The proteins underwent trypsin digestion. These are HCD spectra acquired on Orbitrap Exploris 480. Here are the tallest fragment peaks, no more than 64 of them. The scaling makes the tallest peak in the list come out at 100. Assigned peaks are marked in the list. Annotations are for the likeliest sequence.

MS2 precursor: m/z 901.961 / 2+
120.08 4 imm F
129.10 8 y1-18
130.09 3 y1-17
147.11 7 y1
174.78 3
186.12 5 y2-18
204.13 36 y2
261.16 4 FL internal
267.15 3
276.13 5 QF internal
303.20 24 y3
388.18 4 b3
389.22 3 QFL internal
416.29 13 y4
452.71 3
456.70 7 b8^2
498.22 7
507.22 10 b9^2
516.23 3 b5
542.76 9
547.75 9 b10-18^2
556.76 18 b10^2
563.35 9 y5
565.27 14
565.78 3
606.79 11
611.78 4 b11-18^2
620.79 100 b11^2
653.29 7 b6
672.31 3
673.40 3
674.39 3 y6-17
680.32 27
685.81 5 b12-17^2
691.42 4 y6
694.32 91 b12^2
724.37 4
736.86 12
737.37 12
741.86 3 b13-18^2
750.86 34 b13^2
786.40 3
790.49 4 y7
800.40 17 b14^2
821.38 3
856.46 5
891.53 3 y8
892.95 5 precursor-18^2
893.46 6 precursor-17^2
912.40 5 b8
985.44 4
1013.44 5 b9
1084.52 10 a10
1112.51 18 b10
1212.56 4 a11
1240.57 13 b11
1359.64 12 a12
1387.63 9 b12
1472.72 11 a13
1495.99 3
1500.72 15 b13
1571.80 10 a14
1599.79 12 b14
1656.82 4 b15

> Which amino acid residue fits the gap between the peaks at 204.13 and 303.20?
Peak-to-peak difference 99.07; matches valine (V), residue mass 99.07.

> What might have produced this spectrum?
  AC[+57.0215]RAGHVC[+57.0215]TVQFLVGK (prob. 99%)

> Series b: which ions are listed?
b3, b5, b6, b8, b9, b10, b11, b12, b13, b14 and b15.

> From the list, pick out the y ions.
y1, y2, y3, y4, y5, y6, y7 and y8.

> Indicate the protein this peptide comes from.
Ankyrin repeat domain-containing protein 17 isoform X1 (LOC113496677, A0A7E5VUF2), residues 599 to 614.